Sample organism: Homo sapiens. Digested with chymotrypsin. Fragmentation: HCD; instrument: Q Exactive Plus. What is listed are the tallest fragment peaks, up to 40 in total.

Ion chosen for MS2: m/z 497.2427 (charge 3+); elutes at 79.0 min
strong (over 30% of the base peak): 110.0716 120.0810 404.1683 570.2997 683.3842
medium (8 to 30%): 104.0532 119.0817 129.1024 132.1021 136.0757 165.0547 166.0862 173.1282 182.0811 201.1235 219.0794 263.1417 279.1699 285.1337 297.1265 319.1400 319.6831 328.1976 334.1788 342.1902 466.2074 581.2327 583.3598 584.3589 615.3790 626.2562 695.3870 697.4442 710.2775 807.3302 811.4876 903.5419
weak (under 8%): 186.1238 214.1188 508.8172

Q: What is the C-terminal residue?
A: Y (tyrosine).

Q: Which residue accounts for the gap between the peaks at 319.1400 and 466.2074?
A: The two peaks differ by 147.0674; this matches phenylalanine (F), residue mass 147.0684.

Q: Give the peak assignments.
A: y1 +Y = 182.0811, y2 +H = 319.1400, y3 +F = 466.2074, y4 +D = 581.2327, y5 +E = 710.2775, y6 +P = 807.3302, y6++ = 404.1683, b3 +GQR = 342.1902, b5 +LD = 570.2997, b6 +L = 683.3842, int FH = 285.1337, int PEDFH = 626.2562, imm. H = 110.0716, imm. F = 120.0810, imm. Y = 136.0757

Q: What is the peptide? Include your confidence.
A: GQRLDLPEDFHY, probability 99%

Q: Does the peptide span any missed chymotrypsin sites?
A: After L4 and F10; 2 in total.